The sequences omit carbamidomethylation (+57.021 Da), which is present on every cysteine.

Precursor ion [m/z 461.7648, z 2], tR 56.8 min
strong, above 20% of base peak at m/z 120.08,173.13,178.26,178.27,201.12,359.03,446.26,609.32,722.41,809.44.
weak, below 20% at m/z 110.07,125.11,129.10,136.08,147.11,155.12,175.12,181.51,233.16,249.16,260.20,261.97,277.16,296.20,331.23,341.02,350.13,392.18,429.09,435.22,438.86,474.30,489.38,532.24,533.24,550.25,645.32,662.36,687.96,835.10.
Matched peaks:
mz,ion
147.11,y1
260.20,y2
331.23,y3
446.26,y4
609.32,y5
722.41,y6
809.44,y7
201.12,b2
129.10,y1-H2O
296.20,b3-H2O
645.32,b6-H2O
173.13,a2
249.16,internal IY-CO
277.16,internal IY
350.13,internal YDA
392.18,internal IYD
136.08,immonium Y
Candidate sequences:
#1 LSIYDALK | 99%
Modified residues: none | Molecular formula: C43H71N9O13 | Intensity explained: 63% | Order taken from the database: none

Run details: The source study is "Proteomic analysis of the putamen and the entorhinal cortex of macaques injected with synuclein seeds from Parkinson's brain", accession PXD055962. The sample: organism: Papio (baboon). Enzyme used for proteolysis: trypsin. The instrument in this experiment was Orbitrap Fusion Lumos; ions were fragmented by HCD.